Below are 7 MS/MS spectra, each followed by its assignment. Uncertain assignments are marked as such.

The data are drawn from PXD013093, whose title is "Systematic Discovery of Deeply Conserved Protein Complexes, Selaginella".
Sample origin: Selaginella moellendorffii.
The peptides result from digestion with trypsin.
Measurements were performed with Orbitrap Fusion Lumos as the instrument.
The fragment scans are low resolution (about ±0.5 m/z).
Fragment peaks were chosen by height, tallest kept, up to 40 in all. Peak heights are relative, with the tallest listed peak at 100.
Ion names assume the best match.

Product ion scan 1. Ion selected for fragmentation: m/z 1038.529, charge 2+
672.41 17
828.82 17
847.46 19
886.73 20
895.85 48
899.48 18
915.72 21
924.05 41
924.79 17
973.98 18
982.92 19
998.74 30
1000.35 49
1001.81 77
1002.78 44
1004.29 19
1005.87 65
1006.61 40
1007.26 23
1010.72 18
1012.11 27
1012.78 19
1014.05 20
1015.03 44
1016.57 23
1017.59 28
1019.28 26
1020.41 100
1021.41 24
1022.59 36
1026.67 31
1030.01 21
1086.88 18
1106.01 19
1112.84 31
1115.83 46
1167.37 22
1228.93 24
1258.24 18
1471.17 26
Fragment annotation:
- 672.41: y(8)
- 828.82: y(10)
- 915.72: y(11)
- 1010.72: y(12)-H2O
- 1030.01: parent-H2O 2+
- 1115.83: y(13)
- 1228.93: y(14)
- 1471.17: y(16)
Candidate sequences:
1. KYAQDNQISLSGVAGTGPGGR	0.90
Calculated mass: 2075.0396 Da; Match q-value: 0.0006

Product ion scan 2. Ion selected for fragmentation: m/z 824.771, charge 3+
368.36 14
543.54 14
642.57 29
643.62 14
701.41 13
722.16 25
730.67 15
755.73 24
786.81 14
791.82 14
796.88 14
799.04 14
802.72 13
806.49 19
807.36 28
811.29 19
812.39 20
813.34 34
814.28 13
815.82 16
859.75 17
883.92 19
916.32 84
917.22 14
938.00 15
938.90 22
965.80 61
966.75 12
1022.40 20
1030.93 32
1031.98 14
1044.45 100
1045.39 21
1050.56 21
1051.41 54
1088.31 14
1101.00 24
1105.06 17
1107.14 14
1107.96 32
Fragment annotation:
- 368.36: b(4)-H2O
- 543.54: y(5)
- 642.57: y(6)
- 643.62: y(6) iso1
- 722.16: b(14) 2+
- 755.73: y(7)
- 802.72: y(14) 2+
- 859.75: b(16) 2+
- 883.92: y(8)
- 916.32: b(17) 2+
- 965.80: b(18) 2+
- 1022.40: b(19) 2+
- 1030.93: y(9)
- 1031.98: y(9) iso1
- 1044.45: y(19) 2+
- 1050.56: b(20) 2+
- 1101.00: y(20) 2+
- 1107.14: b(21) 2+
Candidate sequences:
1. NGTLPDPSSTTNQEFQIVLGILK	0.90
Calculated mass: 2471.2908 Da; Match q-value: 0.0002

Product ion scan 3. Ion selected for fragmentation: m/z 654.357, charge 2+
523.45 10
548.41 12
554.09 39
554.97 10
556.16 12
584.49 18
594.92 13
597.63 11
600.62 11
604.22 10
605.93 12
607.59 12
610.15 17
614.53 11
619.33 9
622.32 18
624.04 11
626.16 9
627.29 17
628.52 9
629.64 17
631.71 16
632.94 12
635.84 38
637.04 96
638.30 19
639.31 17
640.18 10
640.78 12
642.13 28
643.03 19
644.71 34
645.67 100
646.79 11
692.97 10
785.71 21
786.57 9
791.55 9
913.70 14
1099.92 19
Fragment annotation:
- 523.45: b(5)
- 645.67: parent-H2O 2+
- 785.71: y(7)
- 786.57: y(7) iso1
- 913.70: y(8)
- 1099.92: y(10)
Candidate sequences:
1. HASVQPTADIIR	0.90
Calculated mass: 1306.6993 Da; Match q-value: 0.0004

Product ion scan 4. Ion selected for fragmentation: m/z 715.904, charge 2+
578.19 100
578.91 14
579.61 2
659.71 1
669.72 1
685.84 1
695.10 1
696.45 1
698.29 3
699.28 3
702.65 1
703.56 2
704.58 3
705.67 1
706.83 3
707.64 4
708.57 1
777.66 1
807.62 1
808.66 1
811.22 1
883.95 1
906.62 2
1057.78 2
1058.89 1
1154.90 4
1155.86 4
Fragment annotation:
- 578.19: y(11) 2+
- 706.83: parent-H2O 2+
- 1057.78: y(10)
- 1058.89: y(10) iso1
- 1154.90: y(11)
Candidate sequences:
1. IYPPQLTVGISSR	0.85
2. something unlisted	0.15
Calculated mass: 1429.7929 Da; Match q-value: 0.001

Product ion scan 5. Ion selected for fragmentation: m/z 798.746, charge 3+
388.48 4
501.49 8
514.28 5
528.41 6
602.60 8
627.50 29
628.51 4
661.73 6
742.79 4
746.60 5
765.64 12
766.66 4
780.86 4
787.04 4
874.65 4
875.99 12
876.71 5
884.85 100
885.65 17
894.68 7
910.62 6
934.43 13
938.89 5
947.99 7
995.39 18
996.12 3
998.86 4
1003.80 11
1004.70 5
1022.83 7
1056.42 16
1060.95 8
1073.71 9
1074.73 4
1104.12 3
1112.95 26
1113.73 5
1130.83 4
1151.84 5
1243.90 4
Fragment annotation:
- 388.48: y(3)
- 501.49: y(4)
- 528.41: b(5)
- 602.60: y(5)
- 627.50: b(6)
- 628.51: b(6) iso1
- 661.73: y(11) 2+
- 765.64: y(6)
- 766.66: y(6) iso1
- 876.71: y(7)-H2O
- 884.85: y(14) 2+
- 894.68: y(7)
- 910.62: b(8)
- 934.43: y(15) 2+
- 995.39: b(17)-H2O 2+
- 998.86: y(16) 2+
- 1022.83: y(8)
- 1056.42: y(17) 2+
- 1060.95: b(18) 2+
- 1073.71: b(9)
- 1074.73: b(9) iso1
- 1112.95: y(18) 2+
- 1130.83: b(10)
- 1151.84: y(9)
- 1243.90: b(11)
Candidate sequences:
1. AVIDEVPWYGLEQEYTLLQK	0.50
2. AVIDEVPWYGIEQEYTLLQK	0.50

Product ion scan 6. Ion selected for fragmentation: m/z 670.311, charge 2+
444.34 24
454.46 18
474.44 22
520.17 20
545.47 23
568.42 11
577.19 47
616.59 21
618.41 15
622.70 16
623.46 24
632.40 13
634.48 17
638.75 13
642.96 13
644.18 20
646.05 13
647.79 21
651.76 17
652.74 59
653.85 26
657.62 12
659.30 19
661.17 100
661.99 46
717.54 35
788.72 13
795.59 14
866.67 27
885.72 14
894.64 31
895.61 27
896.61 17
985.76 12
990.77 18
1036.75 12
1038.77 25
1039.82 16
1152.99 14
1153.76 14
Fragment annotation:
- 474.44: y(4)
- 545.47: y(5)
- 616.59: y(6)
- 623.46: b(6)
- 661.17: parent-H2O 2+
- 717.54: y(7)
- 788.72: y(8)
- 795.59: b(8)
- 866.67: b(9)
- 990.77: y(10)
- 1036.75: b(11)
- 1153.76: y(11)
Candidate sequences:
1. DAYDSATAAAVER	0.99
Calculated mass: 1338.6052 Da; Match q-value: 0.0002

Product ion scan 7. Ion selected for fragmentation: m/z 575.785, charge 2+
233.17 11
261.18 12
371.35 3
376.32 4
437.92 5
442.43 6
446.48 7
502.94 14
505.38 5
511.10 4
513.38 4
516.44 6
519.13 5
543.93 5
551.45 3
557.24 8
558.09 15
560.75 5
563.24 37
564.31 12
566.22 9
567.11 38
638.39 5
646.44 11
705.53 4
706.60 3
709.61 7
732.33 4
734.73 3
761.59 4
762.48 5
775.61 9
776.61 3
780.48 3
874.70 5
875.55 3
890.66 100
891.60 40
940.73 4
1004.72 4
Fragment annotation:
- 233.17: a(2)
- 261.18: b(2)
- 371.35: y(3)-H2O
- 376.32: b(3)
- 446.48: y(4)
- 505.38: b(4)
- 567.11: parent-H2O 2+
- 646.44: y(6)
- 705.53: b(6)
- 762.48: b(7)
- 775.61: y(7)
- 776.61: y(7) iso1
- 890.66: y(8)
- 891.60: y(8) iso1
- 1004.72: b(9)
Candidate sequences:
1. FIDEAEGLEK	0.99
Calculated mass: 1149.5554 Da; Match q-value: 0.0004